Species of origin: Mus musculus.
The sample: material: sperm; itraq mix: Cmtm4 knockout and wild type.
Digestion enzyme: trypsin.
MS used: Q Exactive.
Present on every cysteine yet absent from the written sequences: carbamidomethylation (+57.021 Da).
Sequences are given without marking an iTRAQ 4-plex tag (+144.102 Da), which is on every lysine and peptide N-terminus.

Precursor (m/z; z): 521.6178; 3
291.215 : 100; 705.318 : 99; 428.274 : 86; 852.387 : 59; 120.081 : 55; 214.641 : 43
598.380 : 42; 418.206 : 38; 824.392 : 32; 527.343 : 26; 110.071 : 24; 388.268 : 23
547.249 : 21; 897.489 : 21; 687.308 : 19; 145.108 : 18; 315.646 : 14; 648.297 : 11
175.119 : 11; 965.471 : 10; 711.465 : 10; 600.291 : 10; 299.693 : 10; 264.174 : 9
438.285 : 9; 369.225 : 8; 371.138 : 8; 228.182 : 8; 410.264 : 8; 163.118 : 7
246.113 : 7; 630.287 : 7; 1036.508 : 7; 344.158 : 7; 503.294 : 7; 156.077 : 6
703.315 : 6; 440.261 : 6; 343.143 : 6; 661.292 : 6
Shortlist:
- ASDETGFIAVHK - high, 99%
Formula: C64[13C]6H111N17[15N]2O21
Precursor mass error: -1.8 ppm
Intensity explained: 81%
Bond coverage: 9 of 11
Species: Mus musculus
Annotation: {"y1": 291.215, "y2": 428.274, "y2++": 214.641, "y3": 527.343, "y3++": 264.174, "y4": 598.380, "y4++": 299.693, "y5": 711.465, "b3": 418.206, "b4": 547.249, "b5": 648.297, "b6": 705.318, "b7": 852.387, "b8": 965.471, "b9": 1036.508, "y2-H2O": 410.264, "b5-H2O": 630.287, "b6-H2O": 687.308, "a7": 824.392, "immonium H": 110.071, "immonium F": 120.081, "tag ion": 145.108}